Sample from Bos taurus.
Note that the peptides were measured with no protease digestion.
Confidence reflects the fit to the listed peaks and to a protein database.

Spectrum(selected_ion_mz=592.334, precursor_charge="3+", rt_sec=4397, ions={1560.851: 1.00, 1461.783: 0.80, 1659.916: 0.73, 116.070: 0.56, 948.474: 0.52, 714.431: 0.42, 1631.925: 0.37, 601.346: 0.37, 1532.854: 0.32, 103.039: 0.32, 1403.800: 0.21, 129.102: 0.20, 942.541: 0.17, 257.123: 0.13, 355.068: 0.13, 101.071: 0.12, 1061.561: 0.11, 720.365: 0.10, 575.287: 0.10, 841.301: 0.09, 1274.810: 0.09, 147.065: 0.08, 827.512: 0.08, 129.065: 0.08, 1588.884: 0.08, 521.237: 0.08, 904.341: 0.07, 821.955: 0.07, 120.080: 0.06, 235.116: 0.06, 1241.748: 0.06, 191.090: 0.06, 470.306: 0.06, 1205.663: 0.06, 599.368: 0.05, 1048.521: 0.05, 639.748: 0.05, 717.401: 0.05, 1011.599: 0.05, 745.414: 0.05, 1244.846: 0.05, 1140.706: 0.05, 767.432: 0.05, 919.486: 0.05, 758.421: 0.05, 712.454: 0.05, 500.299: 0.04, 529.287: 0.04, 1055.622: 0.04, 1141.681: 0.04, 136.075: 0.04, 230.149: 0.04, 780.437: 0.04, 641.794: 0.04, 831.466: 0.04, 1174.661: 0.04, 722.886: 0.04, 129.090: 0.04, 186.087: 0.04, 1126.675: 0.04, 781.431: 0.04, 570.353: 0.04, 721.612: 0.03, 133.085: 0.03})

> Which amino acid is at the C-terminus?
It is proline (P).

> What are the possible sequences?
#1 AGQYTKALDILMRVVP (almost certain, 99%)

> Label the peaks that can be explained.
116.070 is y1 | 470.306 is y4 | 601.346 is y5 | 714.431 is y6 | 827.512 is y7 | 942.541 is y8 | 1055.622 is y9 | 129.065 is b2 | 257.123 is b3 | 521.237 is b5 | 720.365 is b7 | 948.474 is b9 | 1061.561 is b10 | 1461.783 is b13 | 1560.851 is b14 | 1659.916 is b15 | 722.886 is b13-NH3^2 | 821.955 is b15-NH3^2 | 101.071 is a2 | 1532.854 is a14 | 1631.925 is a15 | 186.087 is internal GQ | 230.149 is internal TK | 500.299 is internal LMRV | 136.075 is Imm-Y